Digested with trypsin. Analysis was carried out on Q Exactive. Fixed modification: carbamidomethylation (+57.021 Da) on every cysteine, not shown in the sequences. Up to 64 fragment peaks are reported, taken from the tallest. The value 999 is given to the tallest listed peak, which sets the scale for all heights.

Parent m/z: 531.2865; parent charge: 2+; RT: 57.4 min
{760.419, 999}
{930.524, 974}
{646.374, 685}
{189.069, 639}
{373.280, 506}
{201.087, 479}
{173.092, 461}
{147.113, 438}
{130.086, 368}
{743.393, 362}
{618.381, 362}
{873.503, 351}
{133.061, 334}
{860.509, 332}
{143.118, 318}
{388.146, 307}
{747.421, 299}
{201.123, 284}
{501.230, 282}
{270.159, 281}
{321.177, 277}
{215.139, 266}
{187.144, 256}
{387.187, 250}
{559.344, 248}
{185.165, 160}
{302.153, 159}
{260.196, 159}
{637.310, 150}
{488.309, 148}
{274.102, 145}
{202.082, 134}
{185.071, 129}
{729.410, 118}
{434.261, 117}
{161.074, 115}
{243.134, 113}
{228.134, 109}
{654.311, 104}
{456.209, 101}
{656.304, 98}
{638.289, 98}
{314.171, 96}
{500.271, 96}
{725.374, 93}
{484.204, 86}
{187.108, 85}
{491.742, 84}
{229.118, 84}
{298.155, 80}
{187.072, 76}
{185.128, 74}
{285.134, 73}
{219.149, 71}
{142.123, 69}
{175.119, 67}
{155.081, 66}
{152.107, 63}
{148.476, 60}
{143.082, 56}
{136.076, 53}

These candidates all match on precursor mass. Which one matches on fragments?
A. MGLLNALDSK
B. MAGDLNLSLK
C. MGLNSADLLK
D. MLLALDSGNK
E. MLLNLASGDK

Option C: MGLNSADLLK. How many b and y ions does each candidate match? 6 for A, 3 for B, 11 for C, 2 for D and 2 for E.

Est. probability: 99%
Peak annotations: y1-17 (130.086) | y1 (147.113) | a2 (161.074) | AD internal (187.072) | b2 (189.069) | DL-28 internal (201.123) | NS internal (202.082) | LN internal (228.134) | DL internal (229.118) | y2 (260.196) | SAD internal (274.102) | b3 (302.153) | y3 (373.280) | SADL internal (387.187) | NSAD internal (388.146) | y4 (488.309) | y5 (559.344) | y6 (646.374) | y7-17 (743.393) | y7 (760.419) | y8 (873.503) | y9 (930.524)